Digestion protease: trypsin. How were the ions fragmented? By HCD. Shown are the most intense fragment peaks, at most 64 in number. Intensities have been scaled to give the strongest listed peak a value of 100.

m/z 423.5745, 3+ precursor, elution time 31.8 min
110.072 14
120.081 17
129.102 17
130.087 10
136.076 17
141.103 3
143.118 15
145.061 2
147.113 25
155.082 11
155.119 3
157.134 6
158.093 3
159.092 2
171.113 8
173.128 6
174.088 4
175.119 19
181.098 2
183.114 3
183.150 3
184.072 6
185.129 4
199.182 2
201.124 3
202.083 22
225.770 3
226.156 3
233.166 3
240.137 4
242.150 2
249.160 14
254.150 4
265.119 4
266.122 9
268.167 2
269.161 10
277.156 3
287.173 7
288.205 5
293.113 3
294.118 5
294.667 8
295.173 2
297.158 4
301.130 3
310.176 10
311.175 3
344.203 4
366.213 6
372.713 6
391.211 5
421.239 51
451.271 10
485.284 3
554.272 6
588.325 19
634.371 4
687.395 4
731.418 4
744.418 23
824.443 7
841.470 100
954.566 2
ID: IGGSLPGVHYIR, 99%
Mods: none | Calculated mass: 1267.7037 Da | Precursor mass error: -1.6 ppm | Intensity explained: 69% | Order not shown by the fragments: I1-G2, G3-S4
Explained peaks: 175.119 is y1; 288.205 is y2; 451.271 is y3; 588.325 is y4; 294.667 is y4^2+; 687.395 is y5; 344.203 is y5^2+; 744.418 is y6; 372.713 is y6^2+; 841.470 is y7; 421.239 is y7^2+; 954.566 is y8; 171.113 is b2; 158.093 is y1-NH3; 824.443 is y7-NH3; 297.158 is b4-H2O; 143.118 is a2; 145.061 is internal GS; 155.082 is internal PG; 173.128 is internal SL-CO; 183.114 is internal SL-H2O; 184.072 is internal GGS-H2O; 201.124 is internal SL; 202.083 is internal GGS; 249.160 is internal YI-CO; 254.150 is internal PGV; 268.167 is internal LPG; 277.156 is internal YI; 301.130 is internal HY; 391.211 is internal PGVH; 554.272 is internal PGVHY; 110.072 is immonium H; 136.076 is immonium Y